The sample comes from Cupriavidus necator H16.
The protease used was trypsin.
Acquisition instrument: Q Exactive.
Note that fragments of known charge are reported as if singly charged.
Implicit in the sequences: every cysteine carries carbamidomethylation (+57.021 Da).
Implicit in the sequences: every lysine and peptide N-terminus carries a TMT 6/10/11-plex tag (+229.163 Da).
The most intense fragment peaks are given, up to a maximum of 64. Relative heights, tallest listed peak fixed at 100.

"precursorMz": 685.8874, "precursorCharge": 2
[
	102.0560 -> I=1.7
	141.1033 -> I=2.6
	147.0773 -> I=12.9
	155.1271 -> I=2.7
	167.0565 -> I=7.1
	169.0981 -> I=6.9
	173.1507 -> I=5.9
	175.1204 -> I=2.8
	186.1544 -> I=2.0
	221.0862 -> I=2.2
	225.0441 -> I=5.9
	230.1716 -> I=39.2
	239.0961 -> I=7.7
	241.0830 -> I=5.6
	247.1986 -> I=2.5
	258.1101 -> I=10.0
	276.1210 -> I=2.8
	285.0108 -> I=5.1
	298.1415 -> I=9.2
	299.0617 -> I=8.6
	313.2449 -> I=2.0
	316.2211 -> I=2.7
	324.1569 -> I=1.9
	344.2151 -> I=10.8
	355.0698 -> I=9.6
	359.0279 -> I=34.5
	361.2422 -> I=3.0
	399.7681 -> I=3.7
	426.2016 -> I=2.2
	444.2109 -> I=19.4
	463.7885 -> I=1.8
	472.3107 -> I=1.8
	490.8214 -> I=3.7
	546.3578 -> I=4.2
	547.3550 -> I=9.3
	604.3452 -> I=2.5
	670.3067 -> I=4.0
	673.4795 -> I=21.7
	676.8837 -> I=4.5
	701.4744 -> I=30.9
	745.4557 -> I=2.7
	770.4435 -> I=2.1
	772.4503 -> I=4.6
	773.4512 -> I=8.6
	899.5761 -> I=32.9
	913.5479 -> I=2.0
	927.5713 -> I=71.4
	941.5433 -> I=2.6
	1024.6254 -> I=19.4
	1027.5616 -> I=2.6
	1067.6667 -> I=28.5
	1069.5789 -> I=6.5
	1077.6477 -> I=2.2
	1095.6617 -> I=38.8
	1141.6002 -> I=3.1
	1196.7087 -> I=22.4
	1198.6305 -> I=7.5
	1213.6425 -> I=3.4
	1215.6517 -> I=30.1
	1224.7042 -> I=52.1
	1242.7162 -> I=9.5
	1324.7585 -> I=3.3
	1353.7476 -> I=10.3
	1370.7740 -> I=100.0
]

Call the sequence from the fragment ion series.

The neutral mass calculated from the precursor m/z 685.8874 and charge 2+ is 1369.760 Da.

Series: y; read from: C-terminus; start: water plus a proton (19.018):
y1 147.0773: +128.0595 = Q
y2 276.1210: +129.0437 = E
y4 444.2109: +168.0899 = tentatively A + P, order unknown
y6 670.3067: +226.0958 = tentatively E + P, order unknown
y7 1027.5616: +357.2549 = K(+229.16)
Subtract the last y ion from the whole peptide (MH+): 343.21 = N with the terminal +229.16

Beginning at a proton (1.007), read the b ions from the N-terminus:
b1 344.2151: +343.2078 = N with the terminal +229.16
b2 701.4744: +357.2593 = K(+229.16)
b4 927.5713: +226.0969 = tentatively E + P, order unknown
b5 1024.6254: +97.0541 = P
b6 1095.6617: +71.0363 = A
b7 1224.7042: +129.0425 = E
How far from the last b ion to MH+ minus water? 128.05 = Q

Partial sequence: NK<226.0969>PAEQ.

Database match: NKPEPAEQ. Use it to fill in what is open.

The gap of 226.0969 is PE, calculated 226.095.
Whole peptide: calculated 1369.761 Da, measured 1369.760.

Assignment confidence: firm, 99%
Annotation:
- y1, 147.0773
- y2, 276.1210
- y4, 444.2109
- y6, 670.3067
- y7, 1027.5616
- b1, 344.2151
- b2, 701.4744
- b4, 927.5713
- b5, 1024.6254
- b6, 1095.6617
- b7, 1224.7042
- y2-H2O, 258.1101
- y4-H2O, 426.2016
- b6-H2O, 1077.6477
- b7-NH3++, 604.3452
- a1, 316.2211
- a2, 673.4795
- a4, 899.5761
- a6, 1067.6667
- a7, 1196.7087
- precursor-H2O++, 676.8837
- precursor, 1370.7740
- int. EPA, 298.1415
- int. PEP, 324.1569
- imm E, 102.0560
- whole tag, 230.1716